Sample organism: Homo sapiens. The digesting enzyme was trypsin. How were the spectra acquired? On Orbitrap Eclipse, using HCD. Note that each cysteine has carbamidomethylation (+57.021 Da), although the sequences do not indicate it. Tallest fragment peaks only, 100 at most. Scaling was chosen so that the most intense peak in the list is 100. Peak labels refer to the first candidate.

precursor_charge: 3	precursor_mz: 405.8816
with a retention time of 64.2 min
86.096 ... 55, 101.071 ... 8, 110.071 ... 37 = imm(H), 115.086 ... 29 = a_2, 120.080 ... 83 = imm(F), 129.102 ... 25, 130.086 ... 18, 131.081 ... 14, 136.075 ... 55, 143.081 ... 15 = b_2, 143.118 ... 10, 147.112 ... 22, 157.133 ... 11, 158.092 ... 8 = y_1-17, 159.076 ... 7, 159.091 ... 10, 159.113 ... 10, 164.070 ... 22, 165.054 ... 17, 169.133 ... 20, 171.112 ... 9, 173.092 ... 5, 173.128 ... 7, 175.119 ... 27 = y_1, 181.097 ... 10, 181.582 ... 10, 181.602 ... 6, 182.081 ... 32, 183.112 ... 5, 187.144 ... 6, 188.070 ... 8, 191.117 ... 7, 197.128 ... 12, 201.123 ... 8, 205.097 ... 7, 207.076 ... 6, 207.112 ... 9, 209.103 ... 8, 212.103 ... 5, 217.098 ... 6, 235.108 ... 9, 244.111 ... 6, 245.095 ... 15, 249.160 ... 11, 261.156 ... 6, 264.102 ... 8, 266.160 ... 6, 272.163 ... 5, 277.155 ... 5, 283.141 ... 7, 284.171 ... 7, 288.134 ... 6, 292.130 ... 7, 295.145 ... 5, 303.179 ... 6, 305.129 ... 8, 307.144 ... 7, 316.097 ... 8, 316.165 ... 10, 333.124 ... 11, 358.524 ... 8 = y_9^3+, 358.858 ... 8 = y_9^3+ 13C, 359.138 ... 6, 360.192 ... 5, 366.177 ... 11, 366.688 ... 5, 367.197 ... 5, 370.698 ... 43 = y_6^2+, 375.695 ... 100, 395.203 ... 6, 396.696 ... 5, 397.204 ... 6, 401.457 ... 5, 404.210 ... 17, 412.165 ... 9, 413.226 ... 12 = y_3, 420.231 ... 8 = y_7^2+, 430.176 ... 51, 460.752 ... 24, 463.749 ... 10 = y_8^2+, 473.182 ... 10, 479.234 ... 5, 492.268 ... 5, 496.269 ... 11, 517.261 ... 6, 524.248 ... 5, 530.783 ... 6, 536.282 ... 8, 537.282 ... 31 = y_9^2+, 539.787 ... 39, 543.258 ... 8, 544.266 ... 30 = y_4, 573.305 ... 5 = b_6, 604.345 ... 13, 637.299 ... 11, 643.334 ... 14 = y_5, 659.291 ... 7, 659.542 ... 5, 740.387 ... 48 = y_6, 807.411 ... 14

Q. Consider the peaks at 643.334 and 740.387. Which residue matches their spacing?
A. Difference 97.053, in line with proline (P) (residue mass 97.053).

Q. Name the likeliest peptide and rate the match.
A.
* AAFSVPVMTHR [confident]